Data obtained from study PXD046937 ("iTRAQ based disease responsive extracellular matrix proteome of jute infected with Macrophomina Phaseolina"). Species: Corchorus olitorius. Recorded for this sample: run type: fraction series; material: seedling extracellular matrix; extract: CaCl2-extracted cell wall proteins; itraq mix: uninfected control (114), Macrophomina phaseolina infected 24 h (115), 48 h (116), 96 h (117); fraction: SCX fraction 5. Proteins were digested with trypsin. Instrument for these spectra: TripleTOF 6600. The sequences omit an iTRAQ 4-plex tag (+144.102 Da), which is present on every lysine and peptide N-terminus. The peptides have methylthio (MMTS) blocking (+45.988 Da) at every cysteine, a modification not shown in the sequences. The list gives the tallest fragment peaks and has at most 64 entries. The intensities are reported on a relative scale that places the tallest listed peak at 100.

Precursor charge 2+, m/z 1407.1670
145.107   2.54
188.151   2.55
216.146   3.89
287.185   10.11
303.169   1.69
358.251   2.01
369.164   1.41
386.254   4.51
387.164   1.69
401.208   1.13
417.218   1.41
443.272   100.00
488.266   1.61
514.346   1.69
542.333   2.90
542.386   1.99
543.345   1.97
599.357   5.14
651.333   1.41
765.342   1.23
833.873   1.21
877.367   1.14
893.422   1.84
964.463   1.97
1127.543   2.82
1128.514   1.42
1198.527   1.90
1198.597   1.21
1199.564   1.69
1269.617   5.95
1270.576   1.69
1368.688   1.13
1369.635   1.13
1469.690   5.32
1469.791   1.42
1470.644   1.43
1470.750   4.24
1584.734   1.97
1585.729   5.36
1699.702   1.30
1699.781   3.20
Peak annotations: 303.169 y2 +QR; 417.218 y3 +N; 488.266 y4 +A; 651.333 y5 +Y; 765.342 y6 +N; 893.422 y7 +Q; 964.463 y8 +A; 1127.543 y9 +Y; 1198.527 y10 +A; 1269.617 y11 +A; 1368.688 y12 +V; 1469.690 y13 +T; 1584.734 y14 +D; 1699.781 y15 +D; 216.146 b1 +A; 287.185 b2 +A; 386.254 b3 +V; 443.272 b4 +G; 542.333 b5 +V; 599.357 b6 +G; 188.151 a1; 358.251 a3; 514.346 a5; 387.164 internal-GPMT; 145.107 tag ion; 543.345 b5 13C
Peptide matches: {"AAVGVGPMTWDDTVAAYAQNYANQR": "99%"}
Formula: C120[13C]3H185N34[15N]O39S
Precursor error: -5.9 ppm
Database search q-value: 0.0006
Protein match: Pathogenesis-related protein 1 (COLO4_17813, A0A1R3JBH6)
Location: 40-64
Species: Corchorus olitorius